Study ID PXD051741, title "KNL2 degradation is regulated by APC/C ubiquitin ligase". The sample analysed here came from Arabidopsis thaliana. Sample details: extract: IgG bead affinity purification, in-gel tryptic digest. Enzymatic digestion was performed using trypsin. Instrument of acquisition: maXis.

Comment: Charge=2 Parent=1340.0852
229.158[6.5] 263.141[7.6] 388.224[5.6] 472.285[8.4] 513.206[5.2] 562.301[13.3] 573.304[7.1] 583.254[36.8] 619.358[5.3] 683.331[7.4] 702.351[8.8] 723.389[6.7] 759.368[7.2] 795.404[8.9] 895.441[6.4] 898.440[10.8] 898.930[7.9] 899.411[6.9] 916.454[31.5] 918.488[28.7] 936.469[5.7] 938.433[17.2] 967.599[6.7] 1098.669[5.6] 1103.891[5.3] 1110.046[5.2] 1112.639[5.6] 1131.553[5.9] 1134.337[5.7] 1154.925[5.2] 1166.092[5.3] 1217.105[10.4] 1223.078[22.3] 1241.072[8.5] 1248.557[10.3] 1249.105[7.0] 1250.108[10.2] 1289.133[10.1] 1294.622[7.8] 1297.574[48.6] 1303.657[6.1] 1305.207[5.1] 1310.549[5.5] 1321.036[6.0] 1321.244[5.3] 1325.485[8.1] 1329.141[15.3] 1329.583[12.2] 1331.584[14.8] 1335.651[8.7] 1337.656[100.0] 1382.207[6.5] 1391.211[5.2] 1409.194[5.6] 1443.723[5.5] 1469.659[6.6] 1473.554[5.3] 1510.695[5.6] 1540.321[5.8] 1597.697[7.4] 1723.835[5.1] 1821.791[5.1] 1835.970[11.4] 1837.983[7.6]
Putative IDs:
* AMASLVEGYC(+57.02)DSGDLDEALVC(+57.02)FEK	probable, 90%
Mods: carbamidomethylation on C10 and carbamidomethylation on C21
Elemental formula: C113H175N27O42S3
Calculated mass: 2678.1550 Da
Precursor mass error: +0.3 ppm
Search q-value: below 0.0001
Precursor neutral mass: 2678.156 Da
Residues whose order the peaks leave open: A1-V6, Y9-C10, D11-A18, L19-V20, C21-K24
What each peak is:
573.304 → b6
583.254 → y4
702.351 → b7
759.368 → b8
795.404 → y6
1597.697 → y14